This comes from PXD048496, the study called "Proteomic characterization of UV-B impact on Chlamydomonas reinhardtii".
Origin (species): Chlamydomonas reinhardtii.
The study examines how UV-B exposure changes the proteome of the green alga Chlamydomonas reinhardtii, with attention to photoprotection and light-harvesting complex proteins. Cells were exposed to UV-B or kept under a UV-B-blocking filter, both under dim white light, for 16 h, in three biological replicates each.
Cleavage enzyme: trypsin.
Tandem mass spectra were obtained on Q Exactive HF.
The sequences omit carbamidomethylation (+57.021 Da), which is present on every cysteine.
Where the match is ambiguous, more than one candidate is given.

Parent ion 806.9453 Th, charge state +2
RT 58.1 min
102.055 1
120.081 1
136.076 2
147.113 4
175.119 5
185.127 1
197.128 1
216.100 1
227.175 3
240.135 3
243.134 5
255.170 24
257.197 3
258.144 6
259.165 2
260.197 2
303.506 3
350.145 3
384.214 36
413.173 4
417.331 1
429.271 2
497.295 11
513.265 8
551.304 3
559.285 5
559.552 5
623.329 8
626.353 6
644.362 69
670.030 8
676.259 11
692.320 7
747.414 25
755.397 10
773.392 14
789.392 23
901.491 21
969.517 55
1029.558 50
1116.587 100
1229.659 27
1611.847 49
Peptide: [Formyl]-LLELSGAKEPSALEK, probability 0.90
Modifications: formylation on the N-terminus; Elemental formula: C71H121N17O25; Calculated monoisotopic mass: 1611.8720 Da; Precursor mass error: +2.5 ppm; Intensity explained: 72%; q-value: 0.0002; Taxon: Chlamydomonas reinhardtii; Residues whose order the peaks leave open: L1-L2, G6-A7, P10-E14
What each peak is: 102.055 [immonium E] | 147.113 [y1] | 185.127 [int(AL)] | 216.100 [int(SGA)] | 227.175 [a2] | 243.134 [int(LE)] | 255.170 [b2] | 258.144 [y2-H2O] | 384.214 [b3] | 497.295 [b4] | 623.329 [b6-H2O] | 626.353 [y6-H2O] | 644.362 [y6] | 755.397 [y7-H2O] | 773.392 [y7] | 901.491 [y8] | 969.517 [b9] | 1029.558 [y10] | 1116.587 [y11] | 1229.659 [y12]